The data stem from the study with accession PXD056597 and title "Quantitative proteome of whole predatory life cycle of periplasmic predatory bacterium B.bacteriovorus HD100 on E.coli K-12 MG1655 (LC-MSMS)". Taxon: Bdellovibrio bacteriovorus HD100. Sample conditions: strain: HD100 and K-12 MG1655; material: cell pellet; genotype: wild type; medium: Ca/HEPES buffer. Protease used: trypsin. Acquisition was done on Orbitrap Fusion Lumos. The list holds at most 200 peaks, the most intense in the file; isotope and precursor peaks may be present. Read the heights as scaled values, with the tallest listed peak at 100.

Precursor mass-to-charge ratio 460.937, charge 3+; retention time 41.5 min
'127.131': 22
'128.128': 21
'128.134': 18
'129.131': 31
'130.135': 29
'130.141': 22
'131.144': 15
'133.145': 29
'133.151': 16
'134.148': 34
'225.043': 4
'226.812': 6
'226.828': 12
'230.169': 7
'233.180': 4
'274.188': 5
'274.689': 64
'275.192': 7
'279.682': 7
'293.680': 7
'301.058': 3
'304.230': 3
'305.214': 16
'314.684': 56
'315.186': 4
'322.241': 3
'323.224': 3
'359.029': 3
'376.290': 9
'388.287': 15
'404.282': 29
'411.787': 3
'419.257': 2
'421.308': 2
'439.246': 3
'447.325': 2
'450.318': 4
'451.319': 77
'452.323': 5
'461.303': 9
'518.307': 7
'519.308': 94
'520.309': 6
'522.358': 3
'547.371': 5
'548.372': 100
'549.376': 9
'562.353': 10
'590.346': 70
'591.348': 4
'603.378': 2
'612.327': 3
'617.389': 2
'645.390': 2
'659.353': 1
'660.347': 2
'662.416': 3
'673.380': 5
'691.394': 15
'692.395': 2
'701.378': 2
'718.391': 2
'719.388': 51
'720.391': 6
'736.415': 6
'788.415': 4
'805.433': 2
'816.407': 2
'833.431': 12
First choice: [TMTpro]-VDAENPK[TMTpro], high
Modifications: a TMTpro tag on the N-terminus and a TMTpro tag on K7
Molecular formula: C48[13C]14H103N11[15N]4O19
Matched intensity: 80%
Bonds covered: 6 of 6
Protein match: Acyl-CoA thioester hydrolase (Bd1827, Q6MM21)
Taxon: Bdellovibrio bacteriovorus
Residues the ladder does not order: none
Annotation: 127.131 tag reporter, 128.128 tag reporter, 128.134 tag reporter, 129.131 tag reporter, 130.135 tag reporter, 130.141 tag reporter, 131.144 tag reporter, 133.145 tag reporter, 133.151 tag reporter, 134.148 tag reporter, 274.689 y(2)++, 275.192 y(2)++ 13C, 305.214 cleaved tag, 376.290 a(1), 404.282 b(1), 451.319 y(1), 452.323 y(1) 13C, 519.308 b(2), 520.309 b(2) 13C, 548.372 y(2), 549.376 y(2) 13C, 562.353 a(3), 590.346 b(3), 591.348 b(3) 13C, 645.390 y(3)-NH3, 662.416 y(3), 691.394 a(4), 692.395 a(4) 13C, 701.378 b(4)-H2O, 719.388 b(4), 720.391 b(4) 13C, 805.433 a(5), 816.407 b(5)-NH3, 833.431 b(5)